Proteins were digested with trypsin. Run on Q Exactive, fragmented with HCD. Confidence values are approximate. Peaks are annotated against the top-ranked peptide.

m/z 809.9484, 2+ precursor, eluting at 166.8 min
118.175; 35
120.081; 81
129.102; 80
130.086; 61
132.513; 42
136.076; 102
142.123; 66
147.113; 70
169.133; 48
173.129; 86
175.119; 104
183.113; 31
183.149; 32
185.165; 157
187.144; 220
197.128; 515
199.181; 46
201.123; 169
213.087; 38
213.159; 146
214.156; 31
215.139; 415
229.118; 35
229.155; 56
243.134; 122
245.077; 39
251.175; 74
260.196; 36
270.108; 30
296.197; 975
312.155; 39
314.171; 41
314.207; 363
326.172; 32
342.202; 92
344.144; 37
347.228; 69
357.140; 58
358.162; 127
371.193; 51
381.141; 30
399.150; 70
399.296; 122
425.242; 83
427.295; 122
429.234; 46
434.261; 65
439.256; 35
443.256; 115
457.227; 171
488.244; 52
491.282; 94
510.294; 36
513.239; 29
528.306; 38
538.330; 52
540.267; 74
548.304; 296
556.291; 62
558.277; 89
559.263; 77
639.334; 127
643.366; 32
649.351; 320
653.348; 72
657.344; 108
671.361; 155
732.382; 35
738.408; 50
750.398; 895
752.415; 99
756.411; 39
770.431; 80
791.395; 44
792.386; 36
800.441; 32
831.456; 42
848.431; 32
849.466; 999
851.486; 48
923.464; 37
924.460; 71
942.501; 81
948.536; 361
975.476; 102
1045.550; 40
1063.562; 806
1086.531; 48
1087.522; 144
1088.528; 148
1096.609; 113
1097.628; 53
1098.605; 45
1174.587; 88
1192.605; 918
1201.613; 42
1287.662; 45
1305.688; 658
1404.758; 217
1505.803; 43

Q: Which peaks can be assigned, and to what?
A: 147.113 [y1 +K], 260.196 [y2 +L], 347.228 [y3 +S], 434.261 [y4 +S], 491.282 [y5 +G], 548.304 [y6 +G], 649.351 [y7 +T], 750.398 [y8 +T], 849.466 [y9 +V], 425.242 [y9^2], 948.536 [y10 +V], 1063.562 [y11 +D], 1192.605 [y12 +E], 1305.688 [y13 +L], 653.348 [y13^2], 1404.758 [y14 +V], 1505.803 [y15 +T], 215.139 [b2 +IT], 314.207 [b3 +V], 427.295 [b4 +L], 671.361 [b6 +ED], 770.431 [b7 +V], 129.102 [y1-H2O], 130.086 [y1-NH3], 732.382 [y8-H2O], 831.456 [y9-H2O], 1045.550 [y11-H2O], 1174.587 [y12-H2O], 197.128 [b2-H2O], 296.197 [b3-H2O], 752.415 [b7-H2O], 851.486 [b8-H2O], 187.144 [a2], 399.296 [a4], 643.366 [a6], 173.129 [internal-TV-CO], 183.113 [internal-TV-H2O], 185.165 [internal-VL-CO], 201.123 [internal-TV], 213.159 [internal-VL], 243.134 [internal-LE], 245.077 [internal-ED], 314.171 [internal-DVV], 342.202 [internal-VLE], 344.144 [internal-EDV], 358.162 [internal-LED], 443.256 [internal-TVLE], 457.227 [internal-VLED]

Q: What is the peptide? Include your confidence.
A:
1. ITVLEDVVTTGGSSLK: very strong

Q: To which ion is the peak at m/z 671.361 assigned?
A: The signal at m/z 671.361 corresponds to b6, namely the first 6 residues (ITVLED), charge 1+.